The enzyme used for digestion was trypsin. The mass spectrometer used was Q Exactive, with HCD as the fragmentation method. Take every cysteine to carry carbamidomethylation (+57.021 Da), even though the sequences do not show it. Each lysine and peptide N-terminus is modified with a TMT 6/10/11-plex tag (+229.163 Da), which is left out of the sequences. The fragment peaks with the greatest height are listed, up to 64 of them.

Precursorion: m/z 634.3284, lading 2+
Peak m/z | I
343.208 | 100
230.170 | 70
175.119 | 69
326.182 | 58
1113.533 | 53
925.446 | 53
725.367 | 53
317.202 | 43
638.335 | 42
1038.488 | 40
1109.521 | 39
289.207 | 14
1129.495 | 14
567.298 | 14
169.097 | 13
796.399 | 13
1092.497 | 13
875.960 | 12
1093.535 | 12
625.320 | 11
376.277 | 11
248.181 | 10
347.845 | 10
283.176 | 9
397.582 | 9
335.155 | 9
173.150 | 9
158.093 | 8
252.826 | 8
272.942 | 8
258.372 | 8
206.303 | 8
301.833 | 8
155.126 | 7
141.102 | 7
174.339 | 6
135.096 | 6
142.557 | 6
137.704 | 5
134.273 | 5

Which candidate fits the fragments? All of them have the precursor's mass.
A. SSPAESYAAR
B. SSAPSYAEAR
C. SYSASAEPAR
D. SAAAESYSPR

Option C: SYSASAEPAR.

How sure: very strong
Fragment ions: 141.102 -> int. PA-CO, 158.093 -> y1-NH3, 169.097 -> int. PA, 175.119 -> y1, 230.170 -> cleaved tag, 289.207 -> a1, 317.202 -> b1, 326.182 -> y3-NH3, 343.208 -> y3, 567.298 -> b3, 625.320 -> p-H2O++, 638.335 -> b4, 725.367 -> b5, 796.399 -> b6, 925.446 -> b7, 1093.535 -> b9